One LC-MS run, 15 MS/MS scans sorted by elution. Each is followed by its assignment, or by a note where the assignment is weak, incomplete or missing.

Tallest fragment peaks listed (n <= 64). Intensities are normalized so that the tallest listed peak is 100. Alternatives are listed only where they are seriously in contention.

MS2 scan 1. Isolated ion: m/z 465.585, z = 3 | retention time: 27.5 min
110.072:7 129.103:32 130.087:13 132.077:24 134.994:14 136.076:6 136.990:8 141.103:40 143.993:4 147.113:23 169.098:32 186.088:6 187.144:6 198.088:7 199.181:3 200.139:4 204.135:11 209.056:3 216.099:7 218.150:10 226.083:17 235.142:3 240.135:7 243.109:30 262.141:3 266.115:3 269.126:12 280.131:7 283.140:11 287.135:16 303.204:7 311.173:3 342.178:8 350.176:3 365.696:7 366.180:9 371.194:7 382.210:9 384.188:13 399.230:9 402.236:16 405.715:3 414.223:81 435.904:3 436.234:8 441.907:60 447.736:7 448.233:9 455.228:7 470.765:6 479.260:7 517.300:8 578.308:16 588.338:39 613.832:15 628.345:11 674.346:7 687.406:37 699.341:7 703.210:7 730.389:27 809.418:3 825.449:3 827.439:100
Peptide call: APANTIPPERNSK
P(correct): 99%
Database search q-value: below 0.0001
Fragment annotation: y7 (827.44), y7(2+) (414.22), y12(3+) (441.91), a2 (141.10), y1-H2O (129.10), b2 (169.10), y6 (730.39), y1 (147.11), internal ANT (287.14), y10(2+) (578.31), y11(2+) (613.83), internal PANT (384.19), y1-NH3 (130.09), internal ANT-H2O (269.13), internal PAN (283.14), b3 (240.14), internal NT-H2O (198.09), y6(2+) (365.70), internal NT (216.10), b5 (455.23), internal AN (186.09), y8(2+) (470.77), y7-NH3(2+) (405.72)

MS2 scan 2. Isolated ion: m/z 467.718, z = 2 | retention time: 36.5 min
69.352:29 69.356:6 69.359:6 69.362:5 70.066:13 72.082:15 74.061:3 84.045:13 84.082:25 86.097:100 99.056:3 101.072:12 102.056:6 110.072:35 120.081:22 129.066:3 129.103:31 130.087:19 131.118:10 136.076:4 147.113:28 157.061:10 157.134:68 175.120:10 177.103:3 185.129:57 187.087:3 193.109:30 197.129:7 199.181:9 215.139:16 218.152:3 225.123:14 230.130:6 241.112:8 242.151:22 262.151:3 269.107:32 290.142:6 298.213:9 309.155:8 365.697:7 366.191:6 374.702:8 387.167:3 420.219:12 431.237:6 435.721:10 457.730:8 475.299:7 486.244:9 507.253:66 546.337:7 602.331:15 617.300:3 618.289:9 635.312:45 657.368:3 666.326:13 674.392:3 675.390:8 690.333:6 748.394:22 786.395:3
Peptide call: HMPQFM[Oxidation]K
P(correct): 75%
Fragment annotation: immonium H (110.07), b2 (269.11), y1-H2O (129.10), y1 (147.11), immonium K-NH3 (84.08), immonium F (120.08), y1-NH3 (130.09), y5-CH4SO (602.33), immonium P (70.07), y5 (666.33), immonium Q-NH3 (84.05), immonium Q (101.07), p-CH4SO(2+) (435.72), a2 (241.11)
Probably co-isolated: ALLQSSASR, charge 2, m/z 466.76; its peaks: y1 (175.12), b2 (185.13), y2 (262.15), b3 (298.21), y4 (420.22), y5 (507.25), y6 (635.31), y7 (748.39)

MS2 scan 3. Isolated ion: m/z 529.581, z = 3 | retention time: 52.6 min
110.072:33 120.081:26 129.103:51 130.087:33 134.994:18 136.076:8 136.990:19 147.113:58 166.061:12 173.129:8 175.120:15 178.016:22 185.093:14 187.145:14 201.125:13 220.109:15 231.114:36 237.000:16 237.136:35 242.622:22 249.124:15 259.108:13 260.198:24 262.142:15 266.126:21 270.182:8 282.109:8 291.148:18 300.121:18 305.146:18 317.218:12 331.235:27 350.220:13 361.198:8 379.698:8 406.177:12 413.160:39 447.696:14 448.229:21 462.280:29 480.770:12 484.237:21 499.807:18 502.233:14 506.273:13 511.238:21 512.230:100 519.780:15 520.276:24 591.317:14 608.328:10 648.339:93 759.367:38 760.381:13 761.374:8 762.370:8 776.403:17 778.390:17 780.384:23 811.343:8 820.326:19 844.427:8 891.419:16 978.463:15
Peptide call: AGHM[Oxidation]VPSDQGEMALK
P(correct): 99%
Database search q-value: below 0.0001
Fragment annotation: b5 (512.23), y6 (648.34), y1 (147.11), y1-H2O (129.10), b4 (413.16), y7-NH3 (759.37), y1-NH3 (130.09), immonium H (110.07), y4 (462.28), y3 (331.24), y2 (260.20), a5 (484.24), b5-CH4SO (448.23), b3 (266.13), b6(2+) (305.15), internal PSD (300.12), y7 (776.40), y8 (891.42), y9 (978.46), y5 (591.32), internal PS (185.09), b8(2+) (406.18), y7-H2O(2+) (379.70), b8 (811.34), internal PSD-H2O (282.11)

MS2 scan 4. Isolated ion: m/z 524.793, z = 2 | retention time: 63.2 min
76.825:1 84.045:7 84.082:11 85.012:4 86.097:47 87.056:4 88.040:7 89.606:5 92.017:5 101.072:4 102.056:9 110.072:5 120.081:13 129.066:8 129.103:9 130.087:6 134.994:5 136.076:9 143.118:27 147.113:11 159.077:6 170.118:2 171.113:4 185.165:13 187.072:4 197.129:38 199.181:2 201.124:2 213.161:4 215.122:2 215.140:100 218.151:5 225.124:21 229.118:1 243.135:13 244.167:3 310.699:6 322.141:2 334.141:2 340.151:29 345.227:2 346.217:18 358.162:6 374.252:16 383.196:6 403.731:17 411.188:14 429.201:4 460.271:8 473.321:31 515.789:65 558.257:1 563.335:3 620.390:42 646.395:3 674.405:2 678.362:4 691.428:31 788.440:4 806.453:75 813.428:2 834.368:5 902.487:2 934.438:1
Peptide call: EIDAFVRAK
P(correct): 99%
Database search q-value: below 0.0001
Fragment annotation: a2 (215.14), y7 (806.45), p-H2O(2+) (515.79), immonium L/I (86.10), y5 (620.39), y4 (473.32), y6 (691.43), b3-H2O (340.15), b2-H2O (225.12), y6(2+) (346.22), y7(2+) (403.73), y3 (374.25), b4-H2O (411.19), immonium F (120.08), b2 (243.14), immonium K-NH3 (84.08), y1 (147.11), a1 (102.06), y1-H2O (129.10), y8(2+) (460.27), immonium E-H2O (84.05), immonium D (88.04), b3 (358.16), y5(2+) (310.70), y1-NH3 (130.09), internal DA-CO (159.08), y2 (218.15), b4 (429.20), y7-H2O (788.44), internal DA (187.07), y2-NH3 (201.12), internal DAF (334.14), y6-NH3 (674.41), b7-H2O (813.43), b5-H2O (558.26), internal ID (229.12)

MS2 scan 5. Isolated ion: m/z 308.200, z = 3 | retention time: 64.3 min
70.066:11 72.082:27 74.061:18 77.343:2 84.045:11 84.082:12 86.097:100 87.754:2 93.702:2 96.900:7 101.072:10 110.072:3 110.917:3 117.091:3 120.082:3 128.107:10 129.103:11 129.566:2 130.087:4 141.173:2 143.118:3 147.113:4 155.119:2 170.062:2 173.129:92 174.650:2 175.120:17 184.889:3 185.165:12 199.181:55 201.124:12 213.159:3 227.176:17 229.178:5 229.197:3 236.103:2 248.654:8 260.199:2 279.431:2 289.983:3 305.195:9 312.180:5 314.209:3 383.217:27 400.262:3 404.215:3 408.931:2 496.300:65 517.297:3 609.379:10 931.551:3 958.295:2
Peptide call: TVLLIAHR
P(correct): 65%
Could also be: TVLIIAHR - 35%
These differ only by I and L, which have the same mass.
Fragment annotation for the first candidate: immonium L/I (86.10), a2 (173.13), y4 (496.30), internal LL-CO (199.18), immonium V (72.08), y3 (383.22), a1 (74.06), internal LL (227.18), y1 (175.12), internal VL-CO (185.17), b2 (201.12), y5 (609.38), y5(2+) (305.20), y4(2+) (248.65), y2 (312.18), internal VL (213.16), b3 (314.21), immonium H (110.07)

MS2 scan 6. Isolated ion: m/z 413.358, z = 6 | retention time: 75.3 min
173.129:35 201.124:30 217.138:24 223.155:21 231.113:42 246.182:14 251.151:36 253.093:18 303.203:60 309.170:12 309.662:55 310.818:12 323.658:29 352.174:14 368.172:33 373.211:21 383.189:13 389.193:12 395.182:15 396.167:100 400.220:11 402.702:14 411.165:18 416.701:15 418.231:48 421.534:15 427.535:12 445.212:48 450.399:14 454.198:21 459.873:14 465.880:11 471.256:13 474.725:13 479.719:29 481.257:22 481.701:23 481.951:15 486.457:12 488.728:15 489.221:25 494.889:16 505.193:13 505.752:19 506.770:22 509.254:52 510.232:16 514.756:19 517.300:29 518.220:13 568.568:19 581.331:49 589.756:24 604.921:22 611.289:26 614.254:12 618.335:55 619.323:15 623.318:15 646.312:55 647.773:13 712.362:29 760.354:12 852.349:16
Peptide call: QFHLHWGSSDDHGSEHTVDGVK
P(correct): 99%
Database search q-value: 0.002
Fragment annotation: b3-NH3 (396.17), y3 (303.20), b5-NH3 (646.31), b4-NH3 (509.25), y4 (418.23), b7-NH3(2+) (445.21), internal HL (251.15), internal TV-CO (173.13), internal TV (201.12), y5 (517.30), b5-NH3(2+) (323.66), b10-NH3(2+) (589.76), internal HL-CO (223.16), y10(2+) (514.76), y10-H2O(2+) (505.75), internal DH (253.09), internal HGSE (411.17), b15-NH3(2+) (852.35), y14(3+) (494.89), b6-NH3(2+) (416.70), b8-NH3(2+) (488.73), b3-H2O (395.18), y2 (246.18), y12(3+) (427.54), y11(3+) (389.19), y13(3+) (465.88), y4-H2O (400.22)

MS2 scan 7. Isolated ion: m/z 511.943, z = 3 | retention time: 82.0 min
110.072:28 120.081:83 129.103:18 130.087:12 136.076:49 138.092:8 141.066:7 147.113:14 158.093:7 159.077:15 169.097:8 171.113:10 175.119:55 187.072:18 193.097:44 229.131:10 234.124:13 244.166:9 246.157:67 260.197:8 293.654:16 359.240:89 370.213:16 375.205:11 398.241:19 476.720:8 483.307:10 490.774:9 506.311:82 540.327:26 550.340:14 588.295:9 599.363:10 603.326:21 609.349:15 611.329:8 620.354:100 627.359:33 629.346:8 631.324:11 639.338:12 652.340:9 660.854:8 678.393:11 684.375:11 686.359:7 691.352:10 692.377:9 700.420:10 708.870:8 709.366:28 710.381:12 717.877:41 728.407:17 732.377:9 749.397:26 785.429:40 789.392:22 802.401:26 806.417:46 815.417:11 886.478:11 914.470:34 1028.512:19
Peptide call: VNRLGSTGENFLAR
P(correct): 99%
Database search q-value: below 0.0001
Fragment annotation: y5 (620.35), y3 (359.24), immonium F (120.08), y4 (506.31), y2 (246.16), y1 (175.12), y7 (806.42), y13(2+) (717.88), b8 (785.43), b9 (914.47), b6 (627.36), y13-NH3(2+) (709.37), y6 (749.40), b5 (540.33), y7-NH3 (789.39), y5-NH3 (603.33), b10 (1028.51), internal GE (187.07), b7 (728.41), internal TG (159.08), b6-H2O (609.35), a9 (886.48), y6(2+) (375.21), y2-NH3 (229.13), a6 (599.36), b4 (483.31), internal LG (171.11), y6-NH3 (732.38), y12-NH3(2+) (652.34), b11(2+) (588.30), y12(2+) (660.85), y13-H2O(2+) (708.87), internal TG-H2O (141.07), y1-NH3 (158.09)

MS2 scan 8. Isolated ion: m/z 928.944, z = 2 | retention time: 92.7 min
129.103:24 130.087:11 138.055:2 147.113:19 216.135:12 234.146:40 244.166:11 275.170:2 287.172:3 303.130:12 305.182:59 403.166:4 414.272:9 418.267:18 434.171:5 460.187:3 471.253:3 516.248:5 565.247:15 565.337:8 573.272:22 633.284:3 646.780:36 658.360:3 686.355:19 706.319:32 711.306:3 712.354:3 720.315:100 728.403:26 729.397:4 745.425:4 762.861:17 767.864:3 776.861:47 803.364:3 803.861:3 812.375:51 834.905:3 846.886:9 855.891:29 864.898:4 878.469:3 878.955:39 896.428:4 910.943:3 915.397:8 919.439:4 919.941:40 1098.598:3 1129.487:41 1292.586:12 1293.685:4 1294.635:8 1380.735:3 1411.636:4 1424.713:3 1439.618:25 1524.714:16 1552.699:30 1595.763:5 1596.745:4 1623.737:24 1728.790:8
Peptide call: STNMMGHRVDYFIASK
P(correct): 99%
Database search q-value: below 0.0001
Fragment annotation: b12(2+) (720.32), y3 (305.18), b14(2+) (812.38), b13(2+) (776.86), b10 (1129.49), p-H2O(2+) (919.94), y2 (234.15), b11(2+) (646.78), b13 (1552.70), b15(2+) (855.89), y6 (728.40), b12 (1439.62), b14 (1623.74), y1-H2O (129.10), y1 (147.11), y4 (418.27), a13 (1524.71), b10(2+) (565.25), y2-H2O (216.14), b3 (303.13), y1-NH3 (130.09), b15-H2O(2+) (846.89), y5 (565.34), b8 (915.40), b4 (434.17), a12 (1411.64), b12-H2O(2+) (711.31), b14-NH3(2+) (803.86), y14(2+) (834.91), y9 (1098.60), y12(2+) (712.35), y3-H2O (287.17), b14-H2O(2+) (803.36)

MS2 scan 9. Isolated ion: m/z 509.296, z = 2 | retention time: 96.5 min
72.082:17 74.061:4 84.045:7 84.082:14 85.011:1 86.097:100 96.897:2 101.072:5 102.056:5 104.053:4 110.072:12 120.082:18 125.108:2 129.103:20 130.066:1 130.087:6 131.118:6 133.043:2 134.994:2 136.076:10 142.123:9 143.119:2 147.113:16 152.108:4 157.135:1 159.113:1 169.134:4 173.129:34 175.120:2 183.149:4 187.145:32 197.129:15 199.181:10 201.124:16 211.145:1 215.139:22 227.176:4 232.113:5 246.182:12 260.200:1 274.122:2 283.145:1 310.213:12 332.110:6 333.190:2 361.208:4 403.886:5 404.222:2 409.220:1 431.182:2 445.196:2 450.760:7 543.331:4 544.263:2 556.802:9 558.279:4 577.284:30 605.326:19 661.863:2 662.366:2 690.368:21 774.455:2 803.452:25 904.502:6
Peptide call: LTLISEDVK
P(correct): 99%
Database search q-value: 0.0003
Fragment annotation: immonium L/I (86.10), internal IS-CO (173.13), a2 (187.15), y5 (577.28), y7 (803.45), b2 (215.14), y6 (690.37), y1-H2O (129.10), immonium V (72.08), y1 (147.11), internal IS (201.12), b2-H2O (197.13), immonium K-NH3 (84.08), b3-H2O (310.21), y2 (246.18), internal LI-CO (199.18), immonium E-H2O (84.05), y1-NH3 (130.09), internal SED (332.11), y8 (904.50), immonium E (102.06), immonium T (74.06), internal LI (227.18), y3 (361.21), internal ISED (445.20)

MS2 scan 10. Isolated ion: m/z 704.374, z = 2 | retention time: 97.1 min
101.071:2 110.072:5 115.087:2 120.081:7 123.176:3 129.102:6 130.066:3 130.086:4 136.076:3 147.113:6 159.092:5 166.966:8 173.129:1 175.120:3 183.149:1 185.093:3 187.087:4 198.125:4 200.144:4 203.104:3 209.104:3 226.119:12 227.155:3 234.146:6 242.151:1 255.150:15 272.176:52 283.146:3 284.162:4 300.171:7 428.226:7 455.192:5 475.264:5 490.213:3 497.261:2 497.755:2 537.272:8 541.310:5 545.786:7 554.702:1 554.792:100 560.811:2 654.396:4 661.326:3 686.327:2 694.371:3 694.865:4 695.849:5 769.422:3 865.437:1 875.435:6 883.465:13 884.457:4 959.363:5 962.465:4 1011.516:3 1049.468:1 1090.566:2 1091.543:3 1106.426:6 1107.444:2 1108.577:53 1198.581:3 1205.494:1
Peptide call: WIPQNDLLGHSK
P(correct): 99%
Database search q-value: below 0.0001
Fragment annotation: y10(2+) (554.79), y10 (1108.58), a2 (272.18), y8 (883.47), internal PQ (226.12), b2 (300.17), y10-H2O(2+) (545.79), y4 (428.23), y1-H2O (129.10), y1 (147.11), y2 (234.15), immonium W (159.09), y5 (541.31), immonium H (110.07), internal PQND (455.19), y6 (654.40), internal PQ-CO (198.13), y1-NH3 (130.09), y10-NH3 (1091.54), y9 (1011.52), y7 (769.42), y10-H2O (1090.57), y9-H2O(2+) (497.26), immonium Q (101.07), y9-NH3(2+) (497.76)

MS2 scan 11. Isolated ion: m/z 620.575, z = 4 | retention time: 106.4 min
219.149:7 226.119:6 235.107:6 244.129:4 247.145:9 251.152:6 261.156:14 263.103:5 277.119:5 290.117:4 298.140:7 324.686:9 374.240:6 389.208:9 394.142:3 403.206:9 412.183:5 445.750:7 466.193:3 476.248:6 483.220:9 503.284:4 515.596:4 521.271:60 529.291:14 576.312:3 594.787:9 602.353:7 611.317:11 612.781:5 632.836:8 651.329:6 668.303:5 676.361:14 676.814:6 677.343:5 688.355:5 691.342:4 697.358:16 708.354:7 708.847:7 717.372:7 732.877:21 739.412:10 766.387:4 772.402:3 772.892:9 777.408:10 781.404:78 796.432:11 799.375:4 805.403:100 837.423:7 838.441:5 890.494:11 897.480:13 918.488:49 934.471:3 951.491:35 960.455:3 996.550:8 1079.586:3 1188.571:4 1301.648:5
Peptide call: LRC[Carbamidomethyl]VFELPAENAKPHDVEINK
P(correct): 99%
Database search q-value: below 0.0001
Fragment annotation: b6 (805.40), y14(2+) (781.40), y14(3+) (521.27), b7 (918.49), y8 (951.49), y13(2+) (732.88), y12(2+) (697.36), b4 (529.29), y2 (261.16), b5 (676.36), internal PAENAK (611.32), a7 (890.49), a6 (777.41), b6(2+) (403.21), internal VF (247.15), internal PAENA (483.22), y14-NH3(2+) (772.89), y11(2+) (632.84), y5 (602.35), internal PAE (298.14), internal VF-CO (219.15), y6 (717.37), y3 (374.24), y8(2+) (476.25), y12-H2O(2+) (688.36), internal FE (277.12), internal PAEN (412.18), internal PHDVEI (691.34), y4 (503.28), y2-NH3 (244.13), y9 (1079.59), y8-NH3 (934.47), y14-H2O(2+) (772.40)

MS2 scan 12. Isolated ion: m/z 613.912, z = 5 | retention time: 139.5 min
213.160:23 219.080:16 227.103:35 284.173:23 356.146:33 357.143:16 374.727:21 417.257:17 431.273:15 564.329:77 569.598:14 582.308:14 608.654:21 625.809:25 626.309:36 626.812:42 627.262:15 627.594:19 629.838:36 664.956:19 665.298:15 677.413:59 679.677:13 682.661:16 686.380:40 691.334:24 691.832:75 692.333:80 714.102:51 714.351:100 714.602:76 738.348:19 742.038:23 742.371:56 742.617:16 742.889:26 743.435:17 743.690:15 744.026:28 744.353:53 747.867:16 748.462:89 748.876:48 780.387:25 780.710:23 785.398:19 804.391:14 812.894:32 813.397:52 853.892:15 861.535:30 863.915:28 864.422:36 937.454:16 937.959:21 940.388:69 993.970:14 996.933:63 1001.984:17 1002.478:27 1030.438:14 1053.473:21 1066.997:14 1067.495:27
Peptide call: VIAQYHAVMNDHHTSEEELLAIFNRK
P(correct): 90%
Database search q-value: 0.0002
Fragment annotation: y4 (564.33), y5 (677.41), y7 (861.54), b2 (213.16), y6(2+) (374.73), y15(3+) (608.65), y20(3+) (785.40), y3 (417.26), y7(2+) (431.27)

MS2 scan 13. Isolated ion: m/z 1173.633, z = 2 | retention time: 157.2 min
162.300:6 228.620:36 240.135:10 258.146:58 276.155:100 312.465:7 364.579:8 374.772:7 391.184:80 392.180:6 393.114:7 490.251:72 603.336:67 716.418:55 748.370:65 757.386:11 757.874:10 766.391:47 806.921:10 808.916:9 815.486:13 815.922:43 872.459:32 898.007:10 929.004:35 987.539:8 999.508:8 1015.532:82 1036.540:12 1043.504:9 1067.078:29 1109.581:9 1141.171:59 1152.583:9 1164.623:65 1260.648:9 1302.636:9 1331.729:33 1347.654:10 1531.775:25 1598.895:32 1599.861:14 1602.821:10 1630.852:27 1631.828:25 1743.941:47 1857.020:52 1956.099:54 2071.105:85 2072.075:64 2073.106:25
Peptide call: VNTNYRPGLPFSGQVLLVDEK
P(correct): 90%
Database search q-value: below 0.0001
Fragment annotation: y2 (276.16), b19 (2071.11), b9 (1015.53), y3 (391.18), y4 (490.25), y5 (603.34), p-H2O(2+) (1164.62), b6 (748.37), y2-H2O (258.15), y6 (716.42), b18 (1956.10), b17 (1857.02), b16 (1743.94), b14(2+) (766.39), b15(2+) (815.92), b17(2+) (929.00), y12 (1331.73), b16(2+) (872.46), y15 (1598.90), y19(2+) (1067.08), b15 (1630.85), b14 (1531.78), y7 (815.49), b14-H2O(2+) (757.39), b14-NH3(2+) (757.87), b15-H2O(2+) (806.92), a9 (987.54)

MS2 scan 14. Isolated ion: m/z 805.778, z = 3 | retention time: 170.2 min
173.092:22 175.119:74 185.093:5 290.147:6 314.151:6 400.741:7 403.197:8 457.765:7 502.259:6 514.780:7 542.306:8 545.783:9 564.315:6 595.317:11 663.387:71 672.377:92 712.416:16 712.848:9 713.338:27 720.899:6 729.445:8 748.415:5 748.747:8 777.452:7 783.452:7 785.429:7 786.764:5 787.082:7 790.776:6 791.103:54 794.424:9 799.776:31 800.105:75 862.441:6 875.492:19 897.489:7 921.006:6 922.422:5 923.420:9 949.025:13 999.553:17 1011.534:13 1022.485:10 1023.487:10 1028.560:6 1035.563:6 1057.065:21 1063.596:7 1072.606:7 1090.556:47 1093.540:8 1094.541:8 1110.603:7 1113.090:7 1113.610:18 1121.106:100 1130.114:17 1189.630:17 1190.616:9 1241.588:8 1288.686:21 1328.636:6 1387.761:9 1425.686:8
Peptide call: TALDTFGRIDVVVNNAGILRDR
P(correct): 99%
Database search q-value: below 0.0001
Fragment annotation: b21(2+) (1121.11), p-NH3(3+) (800.11), y1 (175.12), y12(2+) (663.39), b10 (1090.56), p-H2O(3+) (799.78), b2 (173.09), y19-NH3(2+) (1057.07), b12 (1288.69), y16-NH3(2+) (875.49), y20-NH3(2+) (1113.61), y18-NH3(2+) (999.55), b11 (1189.63), y6-NH3 (712.42), y17-NH3(2+) (949.03), y9-NH3 (1011.53), b11(2+) (595.32), b10(2+) (545.78), b13 (1387.76), y20(3+)+i (748.75), y6 (729.45), y4-NH3 (542.31), b20(2+) (1063.60), y9(2+) (514.78), y7(2+) (400.74), y14(2+) (777.45), y7-NH3 (783.45), y8(2+) (457.77), y10-NH3 (1110.60), y8-NH3 (897.49), b8 (862.44), y10(2+) (564.32), y13(2+) (720.90), y2 (290.15), b5 (502.26), y9 (1028.56), y20(3+) (748.42)

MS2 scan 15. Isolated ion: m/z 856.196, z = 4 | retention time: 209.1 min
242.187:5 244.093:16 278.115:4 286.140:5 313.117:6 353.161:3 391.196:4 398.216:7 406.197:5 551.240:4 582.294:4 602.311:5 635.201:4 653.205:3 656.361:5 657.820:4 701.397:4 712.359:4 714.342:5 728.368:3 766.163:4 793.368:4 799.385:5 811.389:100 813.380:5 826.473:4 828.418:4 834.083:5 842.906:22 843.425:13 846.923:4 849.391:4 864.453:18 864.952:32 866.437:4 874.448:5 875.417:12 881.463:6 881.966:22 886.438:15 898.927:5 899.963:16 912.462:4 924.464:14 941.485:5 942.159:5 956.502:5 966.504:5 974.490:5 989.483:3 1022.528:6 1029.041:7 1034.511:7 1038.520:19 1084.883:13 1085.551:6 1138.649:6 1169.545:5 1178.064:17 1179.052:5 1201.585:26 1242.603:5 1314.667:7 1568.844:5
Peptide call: AVDQSVLLLKPEDELSPSWIYNLPGMQHNK
P(correct): 90%
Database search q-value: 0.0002
Fragment annotation: y7 (811.39), y10 (1201.59), y14(2+) (842.91), y9 (1038.52), y20(2+) (1178.06), internal DQ (244.09), y15(2+) (886.44), y8 (924.46), y3 (398.22), y11 (1314.67), internal LK (242.19), y24(3+) (941.49), b3 (286.14), y7(2+) (406.20), y20-NH3(2+) (1169.55), y6 (714.34), y21(3+) (828.42), internal PGMQH (551.24), internal IYN (391.20), internal YN (278.12), b6-H2O (582.29), b8 (826.47)

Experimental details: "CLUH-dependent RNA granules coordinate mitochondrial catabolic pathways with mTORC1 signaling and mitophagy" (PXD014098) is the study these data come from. The sample was obtained from Mus musculus. Recorded for this sample: material: primary hepatocytes; genotype: liver-specific Cluh knockout. The sample was digested using trypsin. The mass spectrometer used was Q Exactive, with HCD as the fragmentation method.